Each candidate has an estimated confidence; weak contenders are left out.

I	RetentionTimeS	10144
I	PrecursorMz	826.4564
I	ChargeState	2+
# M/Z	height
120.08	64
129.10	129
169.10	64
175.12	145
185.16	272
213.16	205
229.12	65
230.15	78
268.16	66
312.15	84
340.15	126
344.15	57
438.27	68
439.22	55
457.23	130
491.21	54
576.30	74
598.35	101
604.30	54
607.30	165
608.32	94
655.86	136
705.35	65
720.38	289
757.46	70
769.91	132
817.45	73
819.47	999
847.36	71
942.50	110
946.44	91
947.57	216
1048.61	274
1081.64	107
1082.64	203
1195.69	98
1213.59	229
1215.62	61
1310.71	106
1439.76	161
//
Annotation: 175.12 = y1 | 819.47 = y7 | 947.57 = y8 | 1048.61 = y9 | 1195.69 = y10 | 598.35 = y10(2+) | 1310.71 = y11 | 655.86 = y11(2+) | 1439.76 = y12 | 720.38 = y12(2+) | 769.91 = y13(2+) | 213.16 = b2 | 457.23 = b4 | 604.30 = b5 | 705.35 = b6 | 439.22 = b4-H2O | 185.16 = a2 | 576.30 = a5 | 817.45 = p-H2O(2+) | 229.12 = internal-VE | 230.15 = internal-TK | 344.15 = internal-VED | 491.21 = internal-VEDF | 120.08 = Imm-F
Candidate: IVEDFTKPLSLSFR, firm, 99%
Chemical formula: C77H122N18O22
Calculated monoisotopic mass: 1650.8981 Da
Mass error: +0.1 ppm
Intensity explained: 69%
Observed mass: 1650.898 Da

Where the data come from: The protease used was trypsin. Measured on Q Exactive (HCD).